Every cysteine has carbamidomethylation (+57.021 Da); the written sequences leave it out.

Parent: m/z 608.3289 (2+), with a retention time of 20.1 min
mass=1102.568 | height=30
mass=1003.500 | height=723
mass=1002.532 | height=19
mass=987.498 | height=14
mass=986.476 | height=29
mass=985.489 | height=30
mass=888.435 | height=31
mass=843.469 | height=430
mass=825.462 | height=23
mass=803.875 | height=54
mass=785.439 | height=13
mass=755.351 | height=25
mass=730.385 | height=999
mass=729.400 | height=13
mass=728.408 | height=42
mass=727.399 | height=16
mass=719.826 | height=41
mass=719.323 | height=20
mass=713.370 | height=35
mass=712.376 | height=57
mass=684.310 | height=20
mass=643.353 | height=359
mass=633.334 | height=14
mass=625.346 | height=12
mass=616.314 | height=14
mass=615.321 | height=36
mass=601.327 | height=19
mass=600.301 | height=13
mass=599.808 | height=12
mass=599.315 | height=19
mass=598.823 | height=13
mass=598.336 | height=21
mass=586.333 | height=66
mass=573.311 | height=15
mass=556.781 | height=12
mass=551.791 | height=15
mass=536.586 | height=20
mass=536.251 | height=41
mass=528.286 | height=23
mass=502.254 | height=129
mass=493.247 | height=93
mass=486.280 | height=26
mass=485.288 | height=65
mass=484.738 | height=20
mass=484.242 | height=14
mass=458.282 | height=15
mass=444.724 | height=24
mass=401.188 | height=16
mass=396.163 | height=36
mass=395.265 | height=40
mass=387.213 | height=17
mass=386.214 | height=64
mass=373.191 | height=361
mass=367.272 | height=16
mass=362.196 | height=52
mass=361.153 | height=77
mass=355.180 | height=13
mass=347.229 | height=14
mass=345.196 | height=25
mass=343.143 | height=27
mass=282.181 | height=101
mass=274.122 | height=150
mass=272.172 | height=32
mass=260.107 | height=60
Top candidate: LVCLSGTVNRP
ID confidence: very strong
Molecular formula: C51H90N16O16S | Monoisotopic mass: 1214.6441 Da | Mass error: -0.7 ppm | Intensity explained: 80% | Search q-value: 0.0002 | From protein: NADH-quinone oxidoreductase subunit F (MXAN_1085, Q1DDC8) | Organism: Myxococcus xanthus | Observed mass: 1214.643 Da | Specificity: one end was not made by the enzyme | Order not shown by the fragments: R10-P11
Ions assigned:
* 730.385 = y7
* 1003.500 = y9
* 843.469 = y8
* 373.191 = b3
* 643.353 = y6
* 274.122 = int CL
* 502.254 = y9 2+
* 493.247 = y9-H2O 2+
* 361.153 = int CLS
* 586.333 = y5
* 485.288 = y4
* 386.214 = y3
* 260.107 = int VC
* 712.376 = y7-H2O
* 713.370 = b7-H2O
* 272.172 = y2
* 985.489 = y9-H2O
* 1102.568 = y10
* 986.476 = y9-NH3
* 343.143 = int CLS-H2O
* 345.196 = a3
* 825.462 = y8-H2O
* 573.311 = b5
* 551.791 = y10 2+
* 355.180 = b3-H2O
* 625.346 = y6-H2O

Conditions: This one is from Myxococcus xanthus DK 1622. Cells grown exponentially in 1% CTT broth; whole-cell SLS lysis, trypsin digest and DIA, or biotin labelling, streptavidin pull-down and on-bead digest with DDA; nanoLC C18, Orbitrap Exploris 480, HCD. Sample conditions: strain: DK1622 background; material: cells. Digested with trypsin. Data were collected with HCD fragmentation on Orbitrap Exploris 480.